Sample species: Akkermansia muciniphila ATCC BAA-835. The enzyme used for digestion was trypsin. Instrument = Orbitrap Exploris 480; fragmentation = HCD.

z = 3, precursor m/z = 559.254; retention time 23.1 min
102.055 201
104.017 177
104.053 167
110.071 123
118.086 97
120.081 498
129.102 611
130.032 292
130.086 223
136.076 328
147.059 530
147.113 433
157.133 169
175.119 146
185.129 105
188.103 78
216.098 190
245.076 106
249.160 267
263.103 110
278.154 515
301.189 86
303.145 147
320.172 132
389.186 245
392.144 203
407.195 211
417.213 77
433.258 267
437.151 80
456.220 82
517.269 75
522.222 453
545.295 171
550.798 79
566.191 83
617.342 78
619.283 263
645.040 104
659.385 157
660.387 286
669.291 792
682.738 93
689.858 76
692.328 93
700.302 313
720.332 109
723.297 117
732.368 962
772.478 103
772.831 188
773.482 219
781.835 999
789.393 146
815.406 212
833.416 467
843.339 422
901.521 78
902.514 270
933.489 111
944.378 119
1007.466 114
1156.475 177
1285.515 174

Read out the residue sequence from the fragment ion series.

The precursor, m/z 559.254 with charge state 3+, has neutral mass 1674.740 Da.

The y series is read from the C-terminus and starts from water plus a proton (19.018):
y1 147.113: +128.095 = K
y2 278.154: +131.041 = M
y3 407.195: +129.041 = E
y4 522.222: +115.027 = D
y5 669.291: +147.069 = F
y? 843.339: +174.048 = a gap that fits A + C, or S + S (order open)
y? 944.378: +101.039 = T
Gap from the last y ion to MH+: 731.37 = an open gap

We read the b series from the N-terminus, starting from a proton (1.007):
b? 433.258: +432.251 = an open gap
b? 617.342: +184.084 = a gap that fits P + S (order open)
b? 732.368: +115.026 = D
b? 833.416: +101.048 = T
b? 1007.466: +174.050 = a gap that fits A + C, or S + S (order open)

These steps get as far as [432.251 Da][184.084 Da]DT[174.050 Da]FDEMK, leaving the gaps open.

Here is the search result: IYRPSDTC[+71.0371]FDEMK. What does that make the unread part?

IYR weighs 432.249, for the gap of 432.251.
PS weighs 184.085, for the gap of 184.084.
C[+71.0371] weighs 174.046, for the gap of 174.050.
Its calculated mass is 1674.738 Da, and the precursor gives 1674.740.

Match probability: 90%
Fragment annotation:
- y1, 147.11
- y2, 278.15
- y3, 407.20
- y4, 522.22
- y5, 669.29
- y6, 843.34
- y7, 944.38
- y11++, 700.30
- y12++, 781.84
- b3, 433.26
- b5, 617.34
- b6, 732.37
- b7, 833.42
- b7++, 417.21
- b8, 1007.47
- y1-H2O, 129.10
- y1-NH3, 130.09
- y3-H2O, 389.19
- y12-H2O++, 772.83
- b7-H2O, 815.41
- a2, 249.16
- internal DE, 245.08
- internal FD, 263.10
- internal YR, 320.17
- internal FDE, 392.14
- internal C[+71.0371]FD, 437.15
- internal RPSD, 456.22
- internal C[+71.0371]FDE, 566.19
- imm E, 102.06
- imm M, 104.05
- imm F, 120.08
- imm Y, 136.08